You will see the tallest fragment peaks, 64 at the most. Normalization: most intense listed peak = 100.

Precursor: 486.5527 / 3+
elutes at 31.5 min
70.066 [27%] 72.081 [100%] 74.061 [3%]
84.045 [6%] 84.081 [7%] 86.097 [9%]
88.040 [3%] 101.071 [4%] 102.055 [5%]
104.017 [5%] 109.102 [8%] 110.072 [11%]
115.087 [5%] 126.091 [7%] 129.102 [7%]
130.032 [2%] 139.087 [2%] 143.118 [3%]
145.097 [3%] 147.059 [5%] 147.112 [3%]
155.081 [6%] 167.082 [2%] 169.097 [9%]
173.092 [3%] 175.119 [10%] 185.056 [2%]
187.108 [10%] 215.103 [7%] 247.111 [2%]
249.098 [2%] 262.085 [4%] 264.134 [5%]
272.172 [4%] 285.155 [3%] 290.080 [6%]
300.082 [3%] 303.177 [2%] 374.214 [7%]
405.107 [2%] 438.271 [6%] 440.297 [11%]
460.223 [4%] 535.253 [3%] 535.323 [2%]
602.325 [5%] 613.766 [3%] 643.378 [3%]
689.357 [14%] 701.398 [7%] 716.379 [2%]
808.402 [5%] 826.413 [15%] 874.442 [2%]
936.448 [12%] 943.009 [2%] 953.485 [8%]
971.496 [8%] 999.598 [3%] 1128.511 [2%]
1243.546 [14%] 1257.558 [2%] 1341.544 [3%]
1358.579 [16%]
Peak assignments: 175.119 (y1), 303.177 (y2), 374.214 (y3), 602.325 (y5), 689.357 (y6), 826.413 (y7), 535.253 (y9^2+), 1243.546 (y10), 1358.579 (y11), 215.103 (b2), 808.402 (y7-H2O), 613.766 (y10-NH3^2+), 1341.544 (y11-NH3), 187.108 (a2), 262.085 (int(DC(pam)-CO)), 290.080 (int(DC(pam))), 405.107 (int(DC(pam)D)), 72.081 (Imm-V), 84.045 (Imm-Q-NH3), 86.097 (Imm-L/I), 88.040 (Imm-D), 101.071 (Imm-Q), 110.072 (Imm-H)
Plausible peptides:
1. VDC(pam)DQHSDIAQR - firm
Mods: propionamide on C3 | Molecular formula: C57H92N20O23S | Theoretical neutral mass: 1456.6365 Da | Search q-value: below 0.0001 | Protein match: Endoplasmic reticulum resident protein 44 (ERP44, Q9BS26) | Measured neutral mass: 1456.636 Da

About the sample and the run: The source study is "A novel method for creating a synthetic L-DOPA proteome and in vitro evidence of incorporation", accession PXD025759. The sample under study is from Homo sapiens. Digestion was done with trypsin. The measurements were made on Q Exactive.